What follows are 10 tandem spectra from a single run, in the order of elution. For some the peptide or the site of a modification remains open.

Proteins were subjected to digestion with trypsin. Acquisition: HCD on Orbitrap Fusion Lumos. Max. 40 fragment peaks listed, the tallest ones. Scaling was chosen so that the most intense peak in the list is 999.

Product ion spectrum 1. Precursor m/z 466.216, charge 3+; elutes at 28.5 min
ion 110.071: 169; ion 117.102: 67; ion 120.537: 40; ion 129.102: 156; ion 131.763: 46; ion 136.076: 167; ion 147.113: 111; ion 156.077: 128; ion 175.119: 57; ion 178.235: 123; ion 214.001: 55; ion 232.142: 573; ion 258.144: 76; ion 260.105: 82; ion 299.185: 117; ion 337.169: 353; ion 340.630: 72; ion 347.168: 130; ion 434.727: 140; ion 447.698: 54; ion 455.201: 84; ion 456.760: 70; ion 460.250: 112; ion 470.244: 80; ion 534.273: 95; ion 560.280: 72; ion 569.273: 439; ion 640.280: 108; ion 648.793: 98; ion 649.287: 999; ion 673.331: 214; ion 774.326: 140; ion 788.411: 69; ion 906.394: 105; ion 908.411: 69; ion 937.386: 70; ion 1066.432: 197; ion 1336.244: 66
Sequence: VC[Carbamidomethyl]NRN[Deamidated]EYLDGR, probability 70% / VC[Carbamidomethyl]N[Deamidated]RNEYLDGR, probability 30%
Too few site-determining ions to place the modification firmly.
Fragment ions (first sequence): 649.287 is y10^2, 232.142 is y2, 569.273 is y9^2, 136.076 is immonium Y, 774.326 is b6, 347.168 is y3, 460.250 is y4, 640.280 is y10-H2O^2, 260.105 is b2, 937.386 is b7, 175.119 is y1

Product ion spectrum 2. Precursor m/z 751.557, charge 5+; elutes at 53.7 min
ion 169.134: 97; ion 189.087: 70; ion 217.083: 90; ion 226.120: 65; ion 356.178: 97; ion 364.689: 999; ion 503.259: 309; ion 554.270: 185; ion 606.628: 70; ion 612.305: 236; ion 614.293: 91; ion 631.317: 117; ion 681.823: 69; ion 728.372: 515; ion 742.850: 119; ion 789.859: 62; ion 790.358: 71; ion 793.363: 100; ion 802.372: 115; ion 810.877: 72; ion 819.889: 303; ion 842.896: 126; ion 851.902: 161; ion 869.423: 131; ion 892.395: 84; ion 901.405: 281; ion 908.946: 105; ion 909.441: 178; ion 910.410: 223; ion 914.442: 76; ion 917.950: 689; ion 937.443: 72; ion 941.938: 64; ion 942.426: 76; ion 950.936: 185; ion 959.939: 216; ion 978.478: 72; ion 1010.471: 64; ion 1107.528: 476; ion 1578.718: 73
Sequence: SPC[Carbamidomethyl]VKSEGSSC[Carbamidomethyl]ALESPGSVPVGIC[Carbamidomethyl]HGSLGEPQGNQGK, probability 60% / other, probability 40%
Fragment ions: 364.689 is y7^2, 917.950 is y18^2, 728.372 is y7, 503.259 is y5, 819.889 is y16^2, 612.305 is y18^3, 909.441 is y18-NH3^2, 869.423 is y17^2, 631.317 is y6, 908.946 is y18-H2O^2, 356.178 is y7-NH3^2, 614.293 is y6-NH3, 217.083 is int. SE, 914.442 is y9, 810.877 is y16-H2O^2, 189.087 is int. SE-CO, 226.120 is int. PQ

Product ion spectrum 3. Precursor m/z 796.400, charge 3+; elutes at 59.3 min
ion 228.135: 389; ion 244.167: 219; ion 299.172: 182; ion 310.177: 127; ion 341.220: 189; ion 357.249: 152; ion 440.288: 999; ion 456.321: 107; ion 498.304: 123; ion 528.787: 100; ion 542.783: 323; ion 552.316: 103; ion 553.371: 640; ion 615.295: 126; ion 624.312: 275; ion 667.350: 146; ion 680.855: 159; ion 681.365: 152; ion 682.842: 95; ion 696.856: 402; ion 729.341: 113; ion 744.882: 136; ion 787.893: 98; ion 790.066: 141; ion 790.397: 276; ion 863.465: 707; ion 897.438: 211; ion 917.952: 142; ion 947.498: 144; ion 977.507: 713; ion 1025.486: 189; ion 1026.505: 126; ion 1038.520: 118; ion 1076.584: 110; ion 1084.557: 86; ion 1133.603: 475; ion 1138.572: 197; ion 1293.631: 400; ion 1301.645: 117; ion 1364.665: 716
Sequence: RLIDQYGTHYLQSGSLGGEYK picked at isotope +2, probability 90%
Fragment ions: 228.135 is int. LGG, 542.783 is b9^2, 790.397 is precursor-NH3^3 iso1, 624.312 is b10^2, 897.438 is y9, 1138.572 is y11, 1025.486 is y10, 680.855 is b11^2, 947.498 is b8, 790.066 is precursor-NH3^3, 744.882 is b12^2, 310.177 is y2, 498.304 is b4, 1038.520 is b19^2, 1301.645 is y12, 1084.557 is b9

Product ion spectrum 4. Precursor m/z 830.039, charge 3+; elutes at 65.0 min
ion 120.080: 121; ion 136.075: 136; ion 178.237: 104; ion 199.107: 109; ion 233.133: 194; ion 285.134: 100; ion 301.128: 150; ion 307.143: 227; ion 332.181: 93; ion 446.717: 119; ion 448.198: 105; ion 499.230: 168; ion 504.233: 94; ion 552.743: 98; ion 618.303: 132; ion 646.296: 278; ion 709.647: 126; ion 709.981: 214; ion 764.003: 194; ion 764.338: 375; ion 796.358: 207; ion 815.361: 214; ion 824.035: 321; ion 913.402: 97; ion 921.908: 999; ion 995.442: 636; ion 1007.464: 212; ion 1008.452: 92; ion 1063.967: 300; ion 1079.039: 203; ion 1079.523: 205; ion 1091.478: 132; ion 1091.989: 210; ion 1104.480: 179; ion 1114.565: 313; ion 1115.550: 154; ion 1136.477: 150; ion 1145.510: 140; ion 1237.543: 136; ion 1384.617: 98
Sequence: TPYHFPTMEFTEN[Deamidated]NDRTVC[Carbamidomethyl]K, probability 90% / TPYHFPTMEFTENN[Deamidated]DRTVC[Carbamidomethyl]K, probability 10%
Too few site-determining ions to place the modification firmly.
Fragment ions (first sequence): 921.908 is y15^2, 995.442 is y16^2, 764.338 is y18^3 iso1, 824.035 is precursor-H2O^3, 1063.967 is y17^2, 646.296 is b5, 307.143 is y2, 709.981 is y17^3 iso1, 1007.464 is y8, 1091.989 is b18^2 iso1, 796.358 is y19^3, 764.003 is y18^3, 1104.480 is b9, 499.230 is b4, 1136.477 is y18-H2O^2, 301.128 is int. YH, 1145.510 is y18^2, 136.075 is immonium Y, 1237.543 is y10, 1091.478 is b18^2, 618.303 is a5, 709.647 is y17^3, 120.080 is immonium F, 446.717 is y7^2, 199.107 is b2, 448.198 is int. YHF, 285.134 is int. HF, 1384.617 is y11, 552.743 is b9^2, 913.402 is y15-NH3^2, 504.233 is y8^2, 332.181 is y5^2

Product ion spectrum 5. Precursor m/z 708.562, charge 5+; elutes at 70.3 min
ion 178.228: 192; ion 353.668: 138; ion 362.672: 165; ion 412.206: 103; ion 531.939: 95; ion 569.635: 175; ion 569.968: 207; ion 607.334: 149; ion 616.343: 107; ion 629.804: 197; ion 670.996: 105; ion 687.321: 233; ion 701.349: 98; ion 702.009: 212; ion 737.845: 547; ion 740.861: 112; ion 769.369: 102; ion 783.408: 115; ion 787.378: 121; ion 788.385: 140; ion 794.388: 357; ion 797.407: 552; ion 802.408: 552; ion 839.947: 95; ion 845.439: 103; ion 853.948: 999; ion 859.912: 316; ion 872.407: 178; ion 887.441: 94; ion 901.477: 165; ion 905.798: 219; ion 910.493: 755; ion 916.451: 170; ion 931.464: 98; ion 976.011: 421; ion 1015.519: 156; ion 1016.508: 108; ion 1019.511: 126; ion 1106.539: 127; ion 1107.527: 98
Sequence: AREEHTVPERSTSIIIMLTDGDANVGESRPEK picked at isotope +1, probability 90%
Fragment ions: 853.948 is b15^2, 910.493 is b16^2, 802.408 is y7, 797.407 is b14^2, 737.845 is y14^2, 976.011 is b17^2, 794.388 is y15^2, 859.912 is y16^2, 687.321 is y13^2, 905.798 is y25^3, 569.968 is b15^3 iso1, 629.804 is y12^2, 569.635 is b15^3, 916.451 is y17^2, 901.477 is y8, 362.672 is b6^2, 1015.519 is y9, 607.334 is b16^3, 353.668 is b6-H2O^2, 740.861 is b13^2, 616.343 is y5, 412.206 is b7^2, 845.439 is b15-NH3^2, 531.939 is b14^3

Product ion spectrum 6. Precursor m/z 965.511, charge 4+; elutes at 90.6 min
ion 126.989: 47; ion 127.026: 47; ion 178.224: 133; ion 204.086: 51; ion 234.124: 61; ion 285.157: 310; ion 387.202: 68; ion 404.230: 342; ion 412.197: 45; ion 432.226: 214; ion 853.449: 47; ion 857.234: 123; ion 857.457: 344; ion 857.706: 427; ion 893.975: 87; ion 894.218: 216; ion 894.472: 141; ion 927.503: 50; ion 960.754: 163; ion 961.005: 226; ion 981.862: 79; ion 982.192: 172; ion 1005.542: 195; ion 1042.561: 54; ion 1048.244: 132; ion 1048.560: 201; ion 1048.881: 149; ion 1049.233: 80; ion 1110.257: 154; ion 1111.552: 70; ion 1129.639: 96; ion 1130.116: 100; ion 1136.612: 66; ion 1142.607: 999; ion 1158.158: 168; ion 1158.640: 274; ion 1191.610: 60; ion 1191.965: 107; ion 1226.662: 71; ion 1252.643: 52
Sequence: LGNFPWQAYTNIHGPGGGALLGDRWILTAAHTINPK picked at isotope +2, probability 85% / other, probability 15%
Fragment ions: 1142.607 is y32^3, 404.230 is a4, 285.157 is b3, 961.005 is precursor-NH3^4 iso1, 432.226 is b4, 1048.560 is y10-NH3, 1005.542 is y29^3, 982.192 is y28^3 iso1, 960.754 is precursor-NH3^4, 1110.257 is y31^3, 1129.639 is y22^2, 893.975 is y33^4, 981.862 is y28^3, 1226.662 is y24^2, 1111.552 is b22^2, 1191.610 is y33^3, 927.503 is y27^3, 412.197 is int. PWQ

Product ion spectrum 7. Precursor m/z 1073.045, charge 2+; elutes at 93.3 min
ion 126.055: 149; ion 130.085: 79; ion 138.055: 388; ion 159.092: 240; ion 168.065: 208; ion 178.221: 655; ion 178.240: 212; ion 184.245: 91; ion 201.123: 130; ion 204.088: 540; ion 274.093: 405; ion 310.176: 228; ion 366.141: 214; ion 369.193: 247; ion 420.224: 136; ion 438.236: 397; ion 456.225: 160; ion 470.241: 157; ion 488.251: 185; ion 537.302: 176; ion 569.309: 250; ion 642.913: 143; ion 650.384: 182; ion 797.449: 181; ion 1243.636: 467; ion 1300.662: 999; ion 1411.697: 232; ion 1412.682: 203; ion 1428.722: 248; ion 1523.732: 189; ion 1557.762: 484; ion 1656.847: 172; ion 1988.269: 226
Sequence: LSWTVEQGPFDSFLVQYK picked at isotope +1, probability 99%
Fragment ions: 1300.662 is y11, 1557.762 is y13, 1243.636 is y10, 438.236 is y3, 569.309 is b5-H2O, 1428.722 is y12, 369.193 is b3-H2O, 159.092 is immonium W, 1411.697 is y12-NH3, 310.176 is y2, 488.251 is b4, 650.384 is y5, 797.449 is y6, 537.302 is y4, 1656.847 is y14, 470.241 is b4-H2O, 420.224 is y3-H2O, 201.123 is b2, 130.085 is y1-NH3

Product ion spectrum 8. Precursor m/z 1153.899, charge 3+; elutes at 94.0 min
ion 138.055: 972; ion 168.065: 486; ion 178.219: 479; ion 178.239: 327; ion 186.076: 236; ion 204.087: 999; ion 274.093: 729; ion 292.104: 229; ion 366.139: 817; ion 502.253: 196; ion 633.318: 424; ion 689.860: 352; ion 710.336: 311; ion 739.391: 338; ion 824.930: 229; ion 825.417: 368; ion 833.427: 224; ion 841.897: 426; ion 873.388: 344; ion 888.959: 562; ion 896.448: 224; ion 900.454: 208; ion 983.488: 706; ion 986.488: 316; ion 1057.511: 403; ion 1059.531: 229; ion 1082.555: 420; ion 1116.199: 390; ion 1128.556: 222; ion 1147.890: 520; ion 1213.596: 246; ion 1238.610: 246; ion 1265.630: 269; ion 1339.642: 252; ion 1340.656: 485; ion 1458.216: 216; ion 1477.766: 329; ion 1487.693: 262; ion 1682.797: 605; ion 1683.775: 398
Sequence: LPSC[Carbamidomethyl]SLEIIDHIVGNQPDQEMVSASEWYLK picked at isotope +1, probability 90%
Fragment ions: 983.488 is y8, 1682.797 is y14, 888.959 is b16^2, 1147.890 is precursor-NH3^3, 841.897 is y14^2, 633.318 is b11^2, 1082.555 is y9, 825.417 is y6, 689.860 is b12^2, 739.391 is b13^2, 1477.766 is b13, 986.488 is b18-NH3^2, 1265.630 is b11, 1213.596 is y10, 1238.610 is b22^2, 824.930 is b15^2, 896.448 is y7, 1128.556 is b10, 900.454 is b8

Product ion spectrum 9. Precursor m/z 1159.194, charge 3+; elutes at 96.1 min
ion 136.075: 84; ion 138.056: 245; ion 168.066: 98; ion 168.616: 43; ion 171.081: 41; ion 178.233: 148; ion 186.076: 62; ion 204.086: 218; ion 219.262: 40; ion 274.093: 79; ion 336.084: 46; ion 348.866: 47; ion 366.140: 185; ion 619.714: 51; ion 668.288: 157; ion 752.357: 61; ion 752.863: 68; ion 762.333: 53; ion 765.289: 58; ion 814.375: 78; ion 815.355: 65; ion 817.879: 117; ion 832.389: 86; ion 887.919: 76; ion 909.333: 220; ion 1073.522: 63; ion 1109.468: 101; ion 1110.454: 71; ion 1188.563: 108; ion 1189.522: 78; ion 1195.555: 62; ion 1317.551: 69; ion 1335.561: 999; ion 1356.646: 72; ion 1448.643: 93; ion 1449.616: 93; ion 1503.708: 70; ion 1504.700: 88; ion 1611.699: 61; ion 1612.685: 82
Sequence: TETSLNWLQDPAFMASAYIPESLGSSEGDDDK picked at isotope +1, probability 90%
Fragment ions: 1335.561 is y13, 909.333 is y9, 668.288 is y13^2, 1188.563 is b10, 1109.468 is y11, 1448.643 is y14, 1504.700 is b13 iso1, 832.389 is b7, 136.075 is immonium Y, 814.375 is b7-H2O, 1356.646 is b12, 1503.708 is b13, 1317.551 is y13-H2O, 815.355 is b7-NH3, 1073.522 is b9, 1611.699 is y15, 765.289 is y7

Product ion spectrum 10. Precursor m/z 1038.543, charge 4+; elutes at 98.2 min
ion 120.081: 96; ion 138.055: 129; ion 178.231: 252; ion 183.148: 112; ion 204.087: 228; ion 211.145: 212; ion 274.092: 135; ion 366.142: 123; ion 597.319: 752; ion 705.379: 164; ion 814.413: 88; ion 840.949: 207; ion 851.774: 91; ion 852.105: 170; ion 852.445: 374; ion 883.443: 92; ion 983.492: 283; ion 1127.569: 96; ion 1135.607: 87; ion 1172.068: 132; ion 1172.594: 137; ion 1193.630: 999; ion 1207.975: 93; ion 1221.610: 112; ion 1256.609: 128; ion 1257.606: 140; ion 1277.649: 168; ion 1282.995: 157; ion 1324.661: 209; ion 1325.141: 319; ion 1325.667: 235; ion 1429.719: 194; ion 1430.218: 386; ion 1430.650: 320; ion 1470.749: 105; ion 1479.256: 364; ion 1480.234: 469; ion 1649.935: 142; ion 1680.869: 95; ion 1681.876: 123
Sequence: ASFPQGPIGGVNRDISILQC[Carbamidomethyl]HGDLDPLVPLMFGSLTAEK picked at isotope +1, probability 60% / other, probability 40%
Fragment ions: 1193.630 is y11, 597.319 is y11^2, 1430.218 is b27^2 iso1, 852.445 is y8, 1479.256 is b28^2, 983.492 is y9, 211.145 is int. PI, 1324.661 is b25^2, 1429.719 is b27^2, 852.105 is y23^3, 1277.649 is y23^2, 705.379 is y7, 183.148 is int. PI-CO, 1470.749 is b28-NH3^2, 120.081 is immonium F, 883.443 is b25^3, 814.413 is y22^3